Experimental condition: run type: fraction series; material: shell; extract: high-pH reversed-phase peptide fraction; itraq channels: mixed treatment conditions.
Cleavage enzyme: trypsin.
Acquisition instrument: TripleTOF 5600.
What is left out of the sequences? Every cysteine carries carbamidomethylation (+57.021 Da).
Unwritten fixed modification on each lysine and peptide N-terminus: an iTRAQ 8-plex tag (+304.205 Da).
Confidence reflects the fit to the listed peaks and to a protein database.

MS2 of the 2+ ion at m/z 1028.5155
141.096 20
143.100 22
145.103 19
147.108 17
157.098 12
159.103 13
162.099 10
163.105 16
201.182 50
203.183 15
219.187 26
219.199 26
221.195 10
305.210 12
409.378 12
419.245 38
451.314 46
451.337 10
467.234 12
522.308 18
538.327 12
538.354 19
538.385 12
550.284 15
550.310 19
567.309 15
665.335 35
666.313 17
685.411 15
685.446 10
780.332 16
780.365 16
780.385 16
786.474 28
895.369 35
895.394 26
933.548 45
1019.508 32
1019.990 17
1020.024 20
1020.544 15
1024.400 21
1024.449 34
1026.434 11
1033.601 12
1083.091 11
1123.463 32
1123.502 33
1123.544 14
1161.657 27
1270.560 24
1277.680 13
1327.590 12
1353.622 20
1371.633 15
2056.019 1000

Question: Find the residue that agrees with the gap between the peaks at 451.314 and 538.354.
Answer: Gap 87.040: serine (S), residue mass 87.032.

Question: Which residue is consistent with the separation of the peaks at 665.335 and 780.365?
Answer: The observed gap, 115.030, agrees with the residue mass of aspartate (D), 115.027.

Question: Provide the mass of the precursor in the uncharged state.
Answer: 2055.016 Da, from (m/z − 1.00728) × 2.

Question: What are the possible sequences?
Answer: {"NMDDDEVFTFSK": "99%"}

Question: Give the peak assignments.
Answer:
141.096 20 unknown
143.100 22 unknown
145.103 19 unknown
147.108 17 unknown
157.098 12 unknown
159.103 13 unknown
162.099 10 unknown
163.105 16 unknown
201.182 50 unknown
203.183 15 unknown
219.187 26 unknown
219.199 26 unknown
221.195 10 unknown
305.210 12 unknown
409.378 12 unknown
419.245 38 unknown
451.314 46 y1+
451.337 10 unknown
467.234 12 unknown
522.308 18 a2+
538.327 12 unknown
538.354 19 y2+
538.385 12 unknown
550.284 15 unknown
550.310 19 b2+
567.309 15 unknown
665.335 35 b3+
666.313 17 unknown
685.411 15 y3+
685.446 10 unknown
780.332 16 unknown
780.365 16 b4+
780.385 16 unknown
786.474 28 y4+
895.369 35 b5+
895.394 26 unknown
933.548 45 y5+
1019.508 32 prec-H2O++
1019.990 17 prec-NH3++
1020.024 20 unknown
1020.544 15 unknown
1024.400 21 b6+
1024.449 34 unknown
1026.434 11 unknown
1033.601 12 unknown
1083.091 11 unknown
1123.463 32 unknown
1123.502 33 b7+
1123.544 14 unknown
1161.657 27 y7+
1270.560 24 b8+
1277.680 13 unknown
1327.590 12 unknown
1353.622 20 b9-H2O+
1371.633 15 b9+
2056.019 1000 prec+

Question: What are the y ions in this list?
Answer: y1, y2, y3, y4, y5 and y7.

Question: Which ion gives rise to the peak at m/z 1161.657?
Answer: What appears at m/z 1161.657 is y7+, namely the last 7 residues (EVFTFSK), charge 1+.

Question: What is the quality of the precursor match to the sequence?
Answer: Against the calculated m/z of 1028.5113, the error is +4.1 ppm.

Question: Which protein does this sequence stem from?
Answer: pyridoxal 5'-phosphate synthase (glutamine hydrolyzing) (Ahy_A10g051260, A0A444WX78), residues 192 to 203.